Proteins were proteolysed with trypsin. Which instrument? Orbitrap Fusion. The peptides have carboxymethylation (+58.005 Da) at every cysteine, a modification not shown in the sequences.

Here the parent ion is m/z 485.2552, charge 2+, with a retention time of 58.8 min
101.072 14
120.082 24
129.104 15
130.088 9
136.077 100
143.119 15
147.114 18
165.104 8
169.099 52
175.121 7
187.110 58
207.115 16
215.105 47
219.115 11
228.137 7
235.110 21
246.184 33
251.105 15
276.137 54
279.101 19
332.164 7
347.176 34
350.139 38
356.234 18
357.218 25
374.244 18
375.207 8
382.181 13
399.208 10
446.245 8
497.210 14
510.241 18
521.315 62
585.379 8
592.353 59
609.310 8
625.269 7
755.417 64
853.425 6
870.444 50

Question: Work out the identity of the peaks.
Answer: 147.114: y(1)+, 246.184: y(2)+, 374.244: y(3)+, 521.315: y(4)+, 592.353: y(5)+, 755.417: y(6)+, 870.444: y(7)+, 215.105: b(2)+, 129.104: y(1)-H2O+, 130.088: y(1)-NH3+, 356.234: y(3)-H2O+, 357.218: y(3)-NH3+, 853.425: y(7)-NH3+, 187.110: a(2)+, 207.115: internal YA-CO, 219.115: internal AF, 228.137: internal QV, 235.110: internal YA, 251.105: internal DY-CO, 276.137: internal FQ, 279.101: internal DY, 347.176: internal AFQ, 350.139: internal DYA, 375.207: internal FQV, 382.181: internal YAF, 446.245: internal AFQV, 497.210: internal DYAF, 510.241: internal YAFQ, 101.072: imm(Q), 120.082: imm(F), 136.077: imm(Y)

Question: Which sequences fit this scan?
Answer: VDYAFQVK [secure]

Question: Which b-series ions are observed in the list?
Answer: b2.

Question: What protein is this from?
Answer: C4a anaphylatoxin (A0A8D1JAI8), residues 1670 to 1677; number of other genes with the same peptide: 38.

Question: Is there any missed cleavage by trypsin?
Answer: Count: 0.